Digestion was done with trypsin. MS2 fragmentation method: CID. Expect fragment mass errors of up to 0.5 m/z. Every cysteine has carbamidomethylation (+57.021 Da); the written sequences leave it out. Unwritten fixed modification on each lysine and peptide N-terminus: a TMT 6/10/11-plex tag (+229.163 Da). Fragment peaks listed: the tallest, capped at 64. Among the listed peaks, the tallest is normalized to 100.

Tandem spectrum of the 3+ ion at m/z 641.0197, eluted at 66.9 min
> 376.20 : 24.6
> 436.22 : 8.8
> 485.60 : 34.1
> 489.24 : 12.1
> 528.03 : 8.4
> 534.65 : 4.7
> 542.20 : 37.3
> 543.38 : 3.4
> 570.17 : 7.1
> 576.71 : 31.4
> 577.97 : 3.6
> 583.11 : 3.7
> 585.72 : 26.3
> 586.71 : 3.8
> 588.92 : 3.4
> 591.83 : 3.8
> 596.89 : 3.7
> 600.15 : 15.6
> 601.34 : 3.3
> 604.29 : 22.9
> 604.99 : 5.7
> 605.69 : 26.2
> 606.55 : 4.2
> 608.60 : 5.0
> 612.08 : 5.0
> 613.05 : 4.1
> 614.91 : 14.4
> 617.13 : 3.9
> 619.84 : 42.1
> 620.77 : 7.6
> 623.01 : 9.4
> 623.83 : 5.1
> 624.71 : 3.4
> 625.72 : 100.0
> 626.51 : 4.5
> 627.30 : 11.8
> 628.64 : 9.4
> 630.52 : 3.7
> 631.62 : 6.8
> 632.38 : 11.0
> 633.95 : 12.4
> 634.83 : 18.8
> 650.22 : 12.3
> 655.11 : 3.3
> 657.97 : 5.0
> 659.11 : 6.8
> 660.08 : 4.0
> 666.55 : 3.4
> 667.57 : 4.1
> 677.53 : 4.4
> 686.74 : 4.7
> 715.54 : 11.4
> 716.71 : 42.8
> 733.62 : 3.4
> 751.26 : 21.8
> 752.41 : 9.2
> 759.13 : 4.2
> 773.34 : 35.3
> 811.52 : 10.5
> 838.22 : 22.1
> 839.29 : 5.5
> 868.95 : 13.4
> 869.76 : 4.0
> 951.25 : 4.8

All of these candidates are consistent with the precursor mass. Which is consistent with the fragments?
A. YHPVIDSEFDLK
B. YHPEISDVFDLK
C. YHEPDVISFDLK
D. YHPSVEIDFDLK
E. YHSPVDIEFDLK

C, peptide YHEPDVISFDLK.

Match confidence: 0.99
Peak assignments:
y1	376.20
b5²⁺	436.22
b6²⁺	485.60
y2	489.24
b7²⁺	542.20
b8-H2O²⁺	576.71
b8²⁺	585.72
y3	604.29
b9-H2O²⁺	650.22
b10²⁺	716.71
y4	751.26
y4 isotope	752.41
b11²⁺	773.34